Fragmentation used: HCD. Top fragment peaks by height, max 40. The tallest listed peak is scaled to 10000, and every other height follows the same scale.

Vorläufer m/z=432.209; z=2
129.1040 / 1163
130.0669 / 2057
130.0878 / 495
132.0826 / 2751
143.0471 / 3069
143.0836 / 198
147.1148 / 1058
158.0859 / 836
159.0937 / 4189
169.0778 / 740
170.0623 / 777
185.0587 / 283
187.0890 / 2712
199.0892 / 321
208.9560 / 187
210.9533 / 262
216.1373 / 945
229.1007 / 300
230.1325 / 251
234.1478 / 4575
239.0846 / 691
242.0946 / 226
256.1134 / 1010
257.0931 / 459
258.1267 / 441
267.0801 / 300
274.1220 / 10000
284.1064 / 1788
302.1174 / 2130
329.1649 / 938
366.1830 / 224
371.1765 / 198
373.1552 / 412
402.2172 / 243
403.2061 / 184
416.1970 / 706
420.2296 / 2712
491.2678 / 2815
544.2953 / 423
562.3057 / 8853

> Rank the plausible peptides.
DWAAWSK
How sure: very high, 99%

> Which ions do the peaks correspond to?
y1-H2O 129.1040, y1-NH3 130.0878, AA internal 143.0836, y1 147.1148, immonium W 159.0937, y2-H2O 216.1373, WA-CO internal 230.1325, y2 234.1478, WA internal 258.1267, a2 274.1220, b2-H2O 284.1064, b2 302.1174, WAA internal 329.1649, y6-NH3^2 366.1830, b3 373.1552, y3-H2O 402.2172, y3-NH3 403.2061, AAWS internal 416.1970, y3 420.2296, y4 491.2678, y5-H2O 544.2953, y5 562.3057

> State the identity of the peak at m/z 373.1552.
Ion b3 is the peak at m/z 373.1552: the first 3 residues (DWA), charge 1+.

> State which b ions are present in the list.
b2 and b3.

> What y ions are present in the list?
y1, y2, y3, y4 and y5.